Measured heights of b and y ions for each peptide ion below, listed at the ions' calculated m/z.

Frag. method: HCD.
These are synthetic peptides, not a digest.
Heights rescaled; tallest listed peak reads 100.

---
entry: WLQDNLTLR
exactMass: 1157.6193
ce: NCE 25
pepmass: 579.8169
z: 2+
m_z: [175.119, 288.203, 300.171, 308.692, 366.206, 389.251, 428.229, 430.235, 486.777, 502.335, 543.256, 616.378, 657.299, 731.405, 770.383, 859.463, 871.431, 972.547, 984.515]
int: [9.52, 9.40, 55.03, 0.21, 0.09, 21.28, 9.85, 17.11, 8.12, 8.56, 2.85, 12.78, 0.74, 32.28, 1.24, 100.00, 0.40, 18.19, 0.39]
assignment: ["y1", "y2", "b2", "y5²⁺", "y6²⁺", "y3", "b3", "y7²⁺", "y8²⁺", "y4", "b4", "y5", "b5", "y6", "b6", "y7", "b7", "y8", "b8"]

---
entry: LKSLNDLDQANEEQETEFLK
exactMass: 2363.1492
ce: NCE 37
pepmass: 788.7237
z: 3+
m_z: [147.113, 242.186, 260.197, 329.218, 336.190, 407.265, 536.308, 556.345, 637.356, 671.372, 766.398, 784.456, 894.457, 899.483, 1023.499, 1027.542, 1152.542, 1266.585]
int: [100.00, 53.42, 54.00, 14.97, 11.16, 65.62, 49.85, 11.62, 59.96, 45.41, 58.64, 20.31, 43.70, 46.51, 43.09, 16.16, 21.44, 13.65]
assignment: ["y1", "b2", "y2", "b3", "b6²⁺", "y3", "y4", "b5", "y5", "b6", "y6", "b7", "y7", "b8", "y8", "b9", "y9", "y10"]

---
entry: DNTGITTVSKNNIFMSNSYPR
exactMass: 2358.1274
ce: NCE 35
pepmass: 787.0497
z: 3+
m_z: [175.119, 230.077, 272.172, 331.125, 362.175, 388.146, 435.235, 501.229, 501.230, 522.267, 636.310, 723.342, 779.378, 828.912, 854.383, 879.436, 929.959, 1001.451, 1114.535, 1131.564, 1228.578, 1342.621]
int: [100.00, 41.89, 29.44, 8.33, 4.36, 23.86, 8.69, 9.82, 9.82, 13.60, 18.04, 64.84, 16.10, 9.56, 50.44, 11.28, 13.17, 85.84, 12.83, 7.69, 13.28, 13.84]
assignment: ["y1", "b2", "y2", "b3", "y6²⁺", "b4", "y3", "y8²⁺", "b5", "y4", "y5", "y6", "y13²⁺", "y14²⁺", "y7", "y15²⁺", "y16²⁺", "y8", "y9", "b11", "y10", "y11"]

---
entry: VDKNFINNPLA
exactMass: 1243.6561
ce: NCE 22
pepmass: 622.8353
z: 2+
m_z: [203.139, 215.103, 300.192, 343.198, 414.235, 416.222, 457.241, 473.243, 515.788, 521.769, 528.278, 573.301, 578.311, 604.309, 641.362, 717.393, 788.430, 831.436, 902.473, 945.479, 1030.568, 1042.532, 1145.595]
int: [3.81, 8.37, 100.00, 5.23, 34.57, 1.63, 9.60, 42.90, 1.45, 92.43, 41.67, 2.36, 63.23, 32.37, 22.41, 48.49, 6.20, 23.17, 4.47, 67.38, 6.42, 4.22, 3.02]
assignment: ["y2", "b2", "y3", "b3", "y4", "b7²⁺", "b4", "b8²⁺", "y9²⁺", "b9²⁺", "y5", "y10²⁺", "b10²⁺", "b5", "y6", "b6", "y7", "b7", "y8", "b8", "y9", "b9", "y10"]

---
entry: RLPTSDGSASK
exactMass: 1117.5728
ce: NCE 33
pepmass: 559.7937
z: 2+
m_z: [147.113, 234.145, 270.192, 449.235, 670.352, 727.373, 814.405, 885.442, 972.474]
int: [78.47, 100.00, 21.74, 42.16, 83.59, 22.35, 51.95, 97.75, 65.19]
assignment: ["y1", "y2", "b2", "y5", "b6", "b7", "b8", "b9", "b10"]

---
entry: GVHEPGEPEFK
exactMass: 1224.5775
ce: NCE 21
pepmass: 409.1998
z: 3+
m_z: [147.113, 147.582, 157.097, 260.642, 289.140, 294.181, 353.661, 402.188, 423.199, 466.709, 520.277, 535.251, 540.243, 577.273, 649.319, 706.315]
int: [3.51, 0.42, 1.47, 84.08, 10.91, 14.90, 54.15, 3.89, 15.39, 2.00, 100.00, 2.63, 0.71, 17.97, 3.45, 25.12]
assignment: ["y1", "b3²⁺", "b2", "y4²⁺", "b6²⁺", "y2", "b7²⁺", "b8²⁺", "b4", "b9²⁺", "y4", "y9²⁺", "b10²⁺", "b6", "y5", "b7"]

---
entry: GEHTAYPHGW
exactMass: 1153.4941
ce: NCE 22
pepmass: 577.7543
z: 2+
m_z: [205.097, 262.119, 324.130, 399.178, 425.178, 447.199, 475.709, 484.722, 496.215, 496.230, 659.278, 659.294, 730.331, 756.331, 831.378, 893.390]
int: [10.54, 18.95, 28.20, 11.28, 15.65, 57.37, 68.51, 100.00, 52.59, 52.59, 46.88, 46.88, 18.98, 8.89, 41.50, 20.25]
assignment: ["y1", "y2", "b3", "y3", "b4", "b8²⁺", "b9²⁺", "y8²⁺", "b5", "y4", "b6", "y5", "y6", "b7", "y7", "b8"]